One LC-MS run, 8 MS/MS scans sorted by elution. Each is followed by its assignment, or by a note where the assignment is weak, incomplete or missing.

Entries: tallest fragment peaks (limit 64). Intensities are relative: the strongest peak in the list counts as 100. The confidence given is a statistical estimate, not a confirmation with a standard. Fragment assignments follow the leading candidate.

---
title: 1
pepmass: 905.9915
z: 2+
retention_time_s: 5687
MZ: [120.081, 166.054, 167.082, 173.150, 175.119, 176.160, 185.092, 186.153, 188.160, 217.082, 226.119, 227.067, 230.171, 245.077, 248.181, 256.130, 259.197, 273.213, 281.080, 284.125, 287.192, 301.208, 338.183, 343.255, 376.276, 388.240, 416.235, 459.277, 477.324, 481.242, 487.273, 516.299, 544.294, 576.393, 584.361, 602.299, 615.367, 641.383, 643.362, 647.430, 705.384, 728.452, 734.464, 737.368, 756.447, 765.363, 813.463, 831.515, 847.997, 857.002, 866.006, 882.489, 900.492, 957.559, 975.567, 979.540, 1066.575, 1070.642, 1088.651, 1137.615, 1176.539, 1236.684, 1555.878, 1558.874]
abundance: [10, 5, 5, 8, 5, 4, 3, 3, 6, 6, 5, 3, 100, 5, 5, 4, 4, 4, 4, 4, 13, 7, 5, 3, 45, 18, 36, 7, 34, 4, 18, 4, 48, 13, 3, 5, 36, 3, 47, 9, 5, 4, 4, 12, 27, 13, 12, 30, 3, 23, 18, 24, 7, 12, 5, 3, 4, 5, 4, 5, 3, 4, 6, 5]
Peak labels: 376.276: y1 +K(+229.16); 477.324: y2 +T; 576.393: y3 +V; 647.430: y4 +A; 734.464: y5 +S; 831.515: y6 +P; 287.192: b1 +(+229.16)-G; 416.235: b2 +E; 487.273: b3 +A; 544.294: b4 +G; 643.362: b5 +V; 756.447: b6 +L; 813.463: b7 +G; 957.559: y8-H3PO4; 1070.642: y9-H3PO4; 882.489: b8-H3PO4; 979.540: b9-H3PO4; 1066.575: b10-H3PO4; 1137.615: b11-H3PO4; 1236.684: b12-H3PO4; 259.197: a1; 388.240: a2; 459.277: a3; 516.299: a4; 615.367: a5; 728.452: a6; 857.002: precursor-H3PO4^2+; 167.082: int(PS-H2O); 185.092: int(PS); 256.130: int(PSA); 230.171: tag ion
Possible peptides:
- (+229.16)-GEAGVLGS(+79.97)PSAVTK(+229.16), probability 99%
Cleavages seen: 13 of 13 | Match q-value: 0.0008 | Measured neutral mass: 1809.968 Da

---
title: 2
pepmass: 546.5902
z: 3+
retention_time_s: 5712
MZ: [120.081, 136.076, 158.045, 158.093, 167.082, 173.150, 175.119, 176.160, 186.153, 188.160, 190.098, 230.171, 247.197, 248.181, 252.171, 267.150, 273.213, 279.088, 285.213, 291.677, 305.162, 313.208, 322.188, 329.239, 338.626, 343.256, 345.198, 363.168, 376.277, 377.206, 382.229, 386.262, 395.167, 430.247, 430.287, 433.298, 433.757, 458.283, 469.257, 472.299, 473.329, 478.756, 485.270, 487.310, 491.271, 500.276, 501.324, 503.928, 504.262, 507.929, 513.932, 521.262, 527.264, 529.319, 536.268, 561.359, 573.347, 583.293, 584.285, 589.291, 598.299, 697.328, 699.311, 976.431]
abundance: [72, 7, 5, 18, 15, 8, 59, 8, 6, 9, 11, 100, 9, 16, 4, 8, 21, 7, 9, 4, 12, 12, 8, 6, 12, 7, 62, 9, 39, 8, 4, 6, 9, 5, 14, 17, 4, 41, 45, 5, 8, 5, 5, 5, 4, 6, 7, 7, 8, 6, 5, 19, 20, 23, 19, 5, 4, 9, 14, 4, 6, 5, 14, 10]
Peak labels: 175.119: y1 +R; 322.188: y2 +F; 469.257: y3 +F; 584.285: y4 +D; 699.311: y5 +D; 345.198: b1 +(+229.16)-D; 458.283: b2 +L; 529.319: b3 +A; 158.093: y1-NH3; 305.162: y2-NH3; 598.299: y10-H3PO4^2+; 478.756: b7-H3PO4^2+; 536.268: b8-H3PO4^2+; 430.287: a2; 501.324: a3; 513.932: precursor-H3PO4^3+; 120.081: immonium F; 230.171: tag ion
Possible peptides:
- (+229.16)-DLASS(+79.97)RDDFFR, probability 50%
- (+229.16)-DLAS(+79.97)SRDDFFR, probability 50%
The doubt is over which residue is modified.
Measured neutral mass: 1636.749 Da

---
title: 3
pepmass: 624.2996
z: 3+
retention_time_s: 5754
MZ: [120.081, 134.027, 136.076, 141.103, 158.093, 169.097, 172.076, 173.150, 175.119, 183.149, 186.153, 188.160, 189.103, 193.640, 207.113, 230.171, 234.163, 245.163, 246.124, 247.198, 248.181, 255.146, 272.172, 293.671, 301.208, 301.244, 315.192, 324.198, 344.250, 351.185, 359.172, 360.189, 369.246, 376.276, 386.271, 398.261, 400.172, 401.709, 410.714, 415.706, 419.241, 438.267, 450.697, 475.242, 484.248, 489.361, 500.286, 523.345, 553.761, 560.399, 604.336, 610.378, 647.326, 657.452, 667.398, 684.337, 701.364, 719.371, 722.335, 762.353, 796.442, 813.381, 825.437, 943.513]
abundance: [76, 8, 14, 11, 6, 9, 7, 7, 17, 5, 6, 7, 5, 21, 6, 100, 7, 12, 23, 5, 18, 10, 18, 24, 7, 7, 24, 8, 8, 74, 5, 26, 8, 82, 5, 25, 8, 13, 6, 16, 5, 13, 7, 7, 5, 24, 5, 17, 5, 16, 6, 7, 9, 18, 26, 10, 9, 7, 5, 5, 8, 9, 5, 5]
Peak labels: 376.276: y1 +K(+229.16); 523.345: y2 +F; 610.378: y3 +S; 667.398: y4 +G; 796.442: y5 +E; 943.513: y6 +F; 386.271: b1 +(+229.16)-R; 193.640: b1^2+; 400.172: b4^2+ +MS(+79.97)D; 500.286: b2-NH3; 293.671: b3-H3PO4^2+; 701.364: b4-H3PO4; 351.185: b4-H3PO4^2+; 415.706: b5-H3PO4^2+; 553.761: b7-H3PO4^2+; 120.081: immonium F; 230.171: tag ion
Possible peptides:
- (+229.16)-RMS(+79.97)DEFEGSFK(+229.16), probability 99%
Cleavages seen: 8 of 10 | Measured neutral mass: 1869.877 Da

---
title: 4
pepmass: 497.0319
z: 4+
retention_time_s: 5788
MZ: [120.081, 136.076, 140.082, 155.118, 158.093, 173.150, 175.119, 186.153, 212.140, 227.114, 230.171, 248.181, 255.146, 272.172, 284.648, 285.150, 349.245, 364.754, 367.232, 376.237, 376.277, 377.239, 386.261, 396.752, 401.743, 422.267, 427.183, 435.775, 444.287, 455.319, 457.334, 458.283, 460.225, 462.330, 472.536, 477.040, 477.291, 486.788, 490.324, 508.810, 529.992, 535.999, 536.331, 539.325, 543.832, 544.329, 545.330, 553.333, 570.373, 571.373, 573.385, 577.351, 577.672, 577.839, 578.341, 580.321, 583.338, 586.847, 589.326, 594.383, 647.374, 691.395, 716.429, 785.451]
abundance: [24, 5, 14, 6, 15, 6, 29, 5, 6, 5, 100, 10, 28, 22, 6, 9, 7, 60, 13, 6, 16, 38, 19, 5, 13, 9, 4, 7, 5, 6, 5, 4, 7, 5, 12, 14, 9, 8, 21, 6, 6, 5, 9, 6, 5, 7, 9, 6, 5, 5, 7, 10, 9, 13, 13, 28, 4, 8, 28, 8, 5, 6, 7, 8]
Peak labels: 175.119: y1 +R; 272.172: y2 +P; 364.754: y4^2+ +VK(+229.16); 422.267: y5^2+ +D; 486.788: y6^2+ +E; 377.239: b1 +(+229.16)-F; 490.324: b2 +L; 577.351: b3 +S; 367.232: b4^2+ +R; 158.093: y1-NH3; 255.146: y2-NH3; 577.839: y8-H3PO4^2+; 716.429: b4-NH3; 401.743: b5-H3PO4^2+; 458.283: b6-H3PO4^2+; 580.321: b8-H3PO4^2+; 349.245: a1; 462.330: a2; 472.536: precursor-H3PO4^4+; 455.319: int(K(+229.16)P); 457.334: int(VK(+229.16)); 120.081: immonium F; 230.171: tag ion; 578.341: y8-H3PO4^2+ isotope
Possible peptides:
- (+229.16)-FLSRS(+79.97)LEDVK(+229.16)PR, probability 98%
Cleavages seen: 9 of 11 | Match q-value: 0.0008 | Measured neutral mass: 1984.098 Da

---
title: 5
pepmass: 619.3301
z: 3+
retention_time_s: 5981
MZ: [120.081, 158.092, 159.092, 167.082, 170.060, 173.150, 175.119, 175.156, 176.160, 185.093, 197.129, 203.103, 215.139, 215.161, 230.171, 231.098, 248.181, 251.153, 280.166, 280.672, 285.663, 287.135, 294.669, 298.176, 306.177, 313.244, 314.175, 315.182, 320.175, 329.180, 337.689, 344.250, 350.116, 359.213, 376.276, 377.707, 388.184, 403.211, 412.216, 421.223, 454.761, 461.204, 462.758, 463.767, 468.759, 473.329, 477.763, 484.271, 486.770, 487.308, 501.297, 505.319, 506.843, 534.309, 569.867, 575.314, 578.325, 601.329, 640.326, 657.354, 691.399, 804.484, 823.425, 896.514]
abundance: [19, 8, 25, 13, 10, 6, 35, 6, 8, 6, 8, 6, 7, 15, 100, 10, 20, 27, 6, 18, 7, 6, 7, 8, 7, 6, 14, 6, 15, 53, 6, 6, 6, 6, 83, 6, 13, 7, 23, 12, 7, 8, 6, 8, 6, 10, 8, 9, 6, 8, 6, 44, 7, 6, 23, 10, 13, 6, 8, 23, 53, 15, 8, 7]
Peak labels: 376.276: y1 +K(+229.16); 505.319: y2 +E; 691.399: y3 +W; 804.484: y4 +I; 501.297: b2 +(+229.16)-RD; 251.153: b2^2+; 294.669: b3^2+ +S; 487.308: y2-H2O; 337.689: y3-NH3^2+; 484.271: b2-NH3; 285.663: b3-H2O^2+; 657.354: b4-H3PO4; 329.180: b4-H3PO4^2+; 377.707: b5-H3PO4^2+; 421.223: b6-H3PO4^2+; 461.204: b6-H2O^2+; 477.763: b7-H3PO4^2+; 534.309: b8-H3PO4^2+; 167.082: int(PS-H2O); 185.093: int(PS); 280.166: int(PSL-H2O); 298.176: int(PSL); 159.092: immonium W; 230.171: tag ion
Possible peptides:
- (+229.16)-RDSS(+79.97)PSLIWEK(+229.16), probability 85%
- (+229.16)-RDS(+79.97)SPSLIWEK(+229.16), probability 10%
The doubt is over which residue is modified.
Cleavages seen: 6 of 10 | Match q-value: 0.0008 | Measured neutral mass: 1854.968 Da

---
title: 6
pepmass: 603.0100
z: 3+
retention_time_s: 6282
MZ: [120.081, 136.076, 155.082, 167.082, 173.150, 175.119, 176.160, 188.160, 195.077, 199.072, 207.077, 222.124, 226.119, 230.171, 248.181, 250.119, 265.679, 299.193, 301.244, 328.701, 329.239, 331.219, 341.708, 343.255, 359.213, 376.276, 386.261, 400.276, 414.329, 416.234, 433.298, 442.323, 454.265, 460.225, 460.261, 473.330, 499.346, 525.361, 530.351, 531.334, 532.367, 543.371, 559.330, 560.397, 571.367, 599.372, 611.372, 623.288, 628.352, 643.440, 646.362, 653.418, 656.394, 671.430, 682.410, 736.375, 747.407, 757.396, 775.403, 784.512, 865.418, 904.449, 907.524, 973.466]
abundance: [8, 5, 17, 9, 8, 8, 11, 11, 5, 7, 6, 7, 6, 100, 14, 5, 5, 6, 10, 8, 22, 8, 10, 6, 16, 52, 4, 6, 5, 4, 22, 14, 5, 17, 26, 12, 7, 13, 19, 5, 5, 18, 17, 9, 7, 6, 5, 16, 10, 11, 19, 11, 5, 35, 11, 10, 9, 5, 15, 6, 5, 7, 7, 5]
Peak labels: 376.276: y1 +K(+229.16); 433.298: y2 +G; 530.351: y3 +P; 265.679: y3^2+; 329.239: b1 +(+229.16)-V; 442.323: b2 +I; 543.371: b3 +T; 671.430: b4 +Q; 784.512: b5 +I; 599.372: y4-H3PO4; 525.361: b3-H2O; 653.418: b4-H2O; 301.244: a1; 414.329: a2; 643.440: a4; 226.119: int(PGA); 230.171: tag ion
Possible peptides:
- (+229.16)-VITQIPGATS(+79.97)PGK(+229.16), probability 90%
- (+229.16)-VITQIPGAT(+79.97)SPGK(+229.16), probability 5%
The doubt is over which residue is modified.
Cleavages seen: 8 of 12 | Measured neutral mass: 1806.008 Da

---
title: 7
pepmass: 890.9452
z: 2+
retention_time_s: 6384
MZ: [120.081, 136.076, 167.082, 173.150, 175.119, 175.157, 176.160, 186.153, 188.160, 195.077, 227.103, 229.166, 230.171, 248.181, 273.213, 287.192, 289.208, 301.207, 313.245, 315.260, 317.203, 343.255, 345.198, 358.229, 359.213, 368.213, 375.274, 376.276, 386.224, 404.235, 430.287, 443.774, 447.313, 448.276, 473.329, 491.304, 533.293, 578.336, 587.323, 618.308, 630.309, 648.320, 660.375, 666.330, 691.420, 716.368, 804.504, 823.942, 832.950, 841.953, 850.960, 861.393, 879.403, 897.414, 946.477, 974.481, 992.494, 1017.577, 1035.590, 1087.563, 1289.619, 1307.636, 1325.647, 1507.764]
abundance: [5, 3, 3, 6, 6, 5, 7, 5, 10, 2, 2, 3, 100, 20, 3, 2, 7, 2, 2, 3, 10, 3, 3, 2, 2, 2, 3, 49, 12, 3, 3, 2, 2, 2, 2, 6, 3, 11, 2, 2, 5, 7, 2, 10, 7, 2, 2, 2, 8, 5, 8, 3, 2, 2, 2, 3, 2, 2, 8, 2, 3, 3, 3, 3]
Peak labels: 376.276: y1 +K(+229.16); 491.304: y2 +D; 578.336: y3 +S; 691.420: y4 +L; 804.504: y5 +L; 317.203: b1 +(+229.16)-S; 404.235: b2 +S; 666.330: b4 +FD; 1017.577: y8-H3PO4; 386.224: b2-H2O; 533.293: b3-H2O; 648.320: b4-H2O; 879.403: b7-H3PO4; 992.494: b8-H3PO4; 1307.636: b11-H3PO4; 289.208: a1; 841.953: precursor-H3PO4^2+; 120.081: immonium F; 230.171: tag ion
Possible peptides:
- (+229.16)-SSFDGS(+79.97)SLLSDK(+229.16), probability 50%
- (+229.16)-SSFDGSS(+79.97)LLSDK(+229.16), probability 30%
- (+229.16)-SS(+79.97)FDGSSLLSDK(+229.16), probability 15%
The doubt is over which residue is modified.
Measured neutral mass: 1779.876 Da

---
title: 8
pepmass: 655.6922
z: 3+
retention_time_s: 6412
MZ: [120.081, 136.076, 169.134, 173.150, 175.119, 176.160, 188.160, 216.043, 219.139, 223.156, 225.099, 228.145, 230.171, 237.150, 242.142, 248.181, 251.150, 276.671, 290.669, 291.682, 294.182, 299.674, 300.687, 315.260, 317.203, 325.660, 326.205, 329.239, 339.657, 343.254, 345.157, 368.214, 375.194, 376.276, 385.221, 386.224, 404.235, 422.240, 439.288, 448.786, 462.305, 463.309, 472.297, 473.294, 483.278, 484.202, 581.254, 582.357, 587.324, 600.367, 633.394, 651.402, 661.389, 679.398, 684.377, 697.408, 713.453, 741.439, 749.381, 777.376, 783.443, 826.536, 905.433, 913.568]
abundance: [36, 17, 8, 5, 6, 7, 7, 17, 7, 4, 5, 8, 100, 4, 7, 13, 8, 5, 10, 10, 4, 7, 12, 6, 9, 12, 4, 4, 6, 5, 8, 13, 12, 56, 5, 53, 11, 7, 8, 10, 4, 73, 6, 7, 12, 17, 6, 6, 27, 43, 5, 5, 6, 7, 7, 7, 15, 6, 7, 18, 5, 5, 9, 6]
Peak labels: 376.276: y1 +K(+229.16); 463.309: y2 +S; 600.367: y3 +H; 300.687: y3^2+; 713.453: y4 +L; 826.536: y5 +L; 913.568: y6 +S; 741.439: y11^2+; 317.203: b1 +(+229.16)-S; 484.202: b2 +S(+79.97); 581.254: b3 +P; 777.376: b5 +PV; 905.433: b6 +Q; 223.156: y2-H2O^2+; 582.357: y3-H2O; 291.682: y3-H2O^2+; 386.224: b2-H3PO4; 483.278: b3-H3PO4; 679.398: b5-H3PO4; 749.381: a5; 225.099: int(HS); 251.150: int(LH); 294.182: int(PPV); 422.240: int(PPVQ); 120.081: immonium F; 230.171: tag ion
Possible peptides:
- (+229.16)-SS(+79.97)PPVQFSLLHSK(+229.16), probability 98%
Cleavages seen: 11 of 12 | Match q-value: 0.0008 | Measured neutral mass: 1964.055 Da

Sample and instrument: Sampled organism(s): Mus musculus. The study asks which phosphorylation sites in mouse cortical neurons depend on the kinase SLK. Cultured neurons were transduced with control or shRNA against Slk lentivirus (5 replicates each), TMT10plex-labelled, combined, phospho-enriched and fractionated, so each run holds all conditions mixed. Recorded for this sample: material: cultured cortical neurons; time: 14-15 days in vitro; medium: Basal Medium Eagle with B-27, FBS, glucose, L-glutamine; extract: phosphopeptide enrichment; mixed conditions: control vector (channels 126-128C) and Slk knockdown shRNA (channels 129N-131). Digestion of the proteins employed trypsin. Spectra were acquired by HCD fragmentation; the instrument was Q Exactive.